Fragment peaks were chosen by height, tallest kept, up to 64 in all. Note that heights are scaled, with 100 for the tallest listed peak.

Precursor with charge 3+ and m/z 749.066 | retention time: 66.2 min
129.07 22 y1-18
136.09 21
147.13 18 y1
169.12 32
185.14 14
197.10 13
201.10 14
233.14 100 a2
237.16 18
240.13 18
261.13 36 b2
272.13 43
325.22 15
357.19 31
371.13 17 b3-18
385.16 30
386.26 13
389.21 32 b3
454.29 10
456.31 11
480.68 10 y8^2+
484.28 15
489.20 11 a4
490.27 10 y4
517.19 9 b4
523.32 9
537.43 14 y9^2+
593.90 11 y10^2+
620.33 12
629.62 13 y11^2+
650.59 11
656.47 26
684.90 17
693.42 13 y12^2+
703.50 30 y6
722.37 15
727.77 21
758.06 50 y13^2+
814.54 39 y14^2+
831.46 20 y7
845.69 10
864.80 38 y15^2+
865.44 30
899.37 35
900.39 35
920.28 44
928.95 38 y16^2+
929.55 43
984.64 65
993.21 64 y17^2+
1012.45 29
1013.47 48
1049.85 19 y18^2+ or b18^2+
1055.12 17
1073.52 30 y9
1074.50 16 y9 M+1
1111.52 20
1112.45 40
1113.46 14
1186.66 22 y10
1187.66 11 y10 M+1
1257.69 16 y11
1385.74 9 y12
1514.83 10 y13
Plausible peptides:
  M[+15.9949]LQQTIEQALLEQGRITEK | 0.99
Modifications: oxidation on M1
Formula: C95H165N27O33S
Theoretical neutral mass: 2244.1784 Da
Backbone bonds with an ion: 14 of 18
Residues whose order the peaks leave open: M1-L2, G14-R15, I16-E18

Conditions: Cleaved with trypsin. Fragmentation was carried out by HCD, with Orbitrap Fusion as the instrument. The fragment scans are low resolution (about ±0.5 m/z).